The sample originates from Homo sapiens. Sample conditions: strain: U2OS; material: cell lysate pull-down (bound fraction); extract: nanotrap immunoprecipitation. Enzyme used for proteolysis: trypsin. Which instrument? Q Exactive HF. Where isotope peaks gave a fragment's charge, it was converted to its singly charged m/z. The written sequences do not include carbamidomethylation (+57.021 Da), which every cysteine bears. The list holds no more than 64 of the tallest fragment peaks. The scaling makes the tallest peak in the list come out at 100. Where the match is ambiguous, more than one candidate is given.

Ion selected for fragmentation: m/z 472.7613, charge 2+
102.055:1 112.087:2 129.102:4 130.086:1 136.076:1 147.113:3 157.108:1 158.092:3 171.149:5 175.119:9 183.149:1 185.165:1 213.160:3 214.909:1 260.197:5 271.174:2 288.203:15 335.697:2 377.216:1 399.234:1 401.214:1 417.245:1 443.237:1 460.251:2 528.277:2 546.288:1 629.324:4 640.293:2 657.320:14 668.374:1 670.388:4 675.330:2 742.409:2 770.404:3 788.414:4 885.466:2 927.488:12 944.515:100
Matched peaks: 175.119 -> y1; 288.203 -> y2; 417.245 -> y3; 546.288 -> y4; 675.330 -> y5; 788.414 -> y6; 399.234 -> b3; 528.277 -> b4; 657.320 -> b5; 770.404 -> b6; 157.108 -> y1-H2O; 158.092 -> y1-NH3; 271.174 -> y2-NH3; 640.293 -> b5-NH3; 629.324 -> a5; 742.409 -> a6; 944.515 -> parent; 102.055 -> imm(E); 112.087 -> imm(R-NH3)
Top hit: RIEEEIR (moderate, 80%) or RLEEEIR (very weak, 10%)
These differ only by I and L, which have the same mass.
Measured neutral mass: 943.508 Da